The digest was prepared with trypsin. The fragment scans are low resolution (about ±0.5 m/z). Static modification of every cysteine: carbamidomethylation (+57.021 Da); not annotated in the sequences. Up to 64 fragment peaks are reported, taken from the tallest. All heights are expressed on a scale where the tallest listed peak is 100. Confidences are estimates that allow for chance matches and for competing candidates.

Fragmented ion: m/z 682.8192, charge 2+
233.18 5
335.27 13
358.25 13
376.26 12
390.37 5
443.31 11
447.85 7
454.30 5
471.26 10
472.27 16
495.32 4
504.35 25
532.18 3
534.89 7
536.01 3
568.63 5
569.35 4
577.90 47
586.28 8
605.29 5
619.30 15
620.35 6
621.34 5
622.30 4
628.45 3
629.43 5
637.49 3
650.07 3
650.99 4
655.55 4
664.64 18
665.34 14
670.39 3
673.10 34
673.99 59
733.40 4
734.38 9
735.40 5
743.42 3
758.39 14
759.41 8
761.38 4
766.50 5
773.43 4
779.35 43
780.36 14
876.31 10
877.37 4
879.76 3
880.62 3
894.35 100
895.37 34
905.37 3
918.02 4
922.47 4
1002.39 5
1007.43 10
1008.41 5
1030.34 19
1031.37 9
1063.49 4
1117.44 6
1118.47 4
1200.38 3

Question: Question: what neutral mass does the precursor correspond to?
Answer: Multiplying (m/z − 1.00728) by 2 gives a neutral mass of 1363.624 Da.

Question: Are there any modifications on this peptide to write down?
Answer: The answer is yes: cyclisation to pyroglutamate on the N-terminus.

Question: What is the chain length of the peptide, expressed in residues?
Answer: The peptide is 11 residues long.

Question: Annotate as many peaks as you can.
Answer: 335.27 [y3] | 358.25 [b3] | 390.37 [y6²⁺] | 443.31 [a4] | 447.85 [y7²⁺] | 471.26 [b4] | 472.27 [y4] | 504.35 [y8²⁺] | 577.90 [y9²⁺] | 586.28 [b5] | 619.30 [y5] | 620.35 [y5 isotope] | 673.99 [precursor-H2O²⁺] | 761.38 [y6-H2O] | 779.35 [y6] | 780.36 [y6 isotope] | 876.31 [b7-NH3] | 894.35 [y7] | 895.37 [y7 isotope] | 1007.43 [y8] | 1008.41 [y8 isotope] | 1030.34 [b8] | 1031.37 [b8 isotope] | 1117.44 [b9] | 1118.47 [b9 isotope]

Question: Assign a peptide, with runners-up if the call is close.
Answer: [-17.0265]-QVFIDCFHSTK, 99%

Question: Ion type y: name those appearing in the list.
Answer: y3, y4, y5, y6, y7, y8 and y9.

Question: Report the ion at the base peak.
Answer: m/z 894.35: y7, the last 7 residues (DCFHSTK), charge 1+.